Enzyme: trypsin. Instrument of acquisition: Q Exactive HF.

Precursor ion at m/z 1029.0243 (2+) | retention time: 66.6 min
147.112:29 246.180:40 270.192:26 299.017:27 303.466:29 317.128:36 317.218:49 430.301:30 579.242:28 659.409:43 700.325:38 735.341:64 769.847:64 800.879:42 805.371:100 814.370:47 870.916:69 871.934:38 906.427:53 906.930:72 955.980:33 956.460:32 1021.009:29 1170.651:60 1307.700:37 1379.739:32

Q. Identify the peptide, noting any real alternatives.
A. NAMYQAAHHQFVASALAVK
ID confidence: confident

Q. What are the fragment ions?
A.
b15-H2O++: 805.371
b17++ isotope: 906.930
b16++: 870.916
b13++: 735.341
b14-H2O++: 769.847
y11: 1170.651
b17++: 906.427
y3: 317.218
b15++: 814.370
y7: 659.409
y2: 246.180
y12: 1307.700
b3: 317.128
b18++: 955.980
y4: 430.301
y1: 147.112

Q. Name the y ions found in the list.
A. y1, y2, y3, y4, y7, y11 and y12.

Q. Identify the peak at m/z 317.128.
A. It is b3 at m/z 317.128: the first 3 residues (NAM), charge 1+.

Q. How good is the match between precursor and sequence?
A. Against the calculated m/z of 1029.0229, the error is +1.4 ppm.

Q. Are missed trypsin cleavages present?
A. No.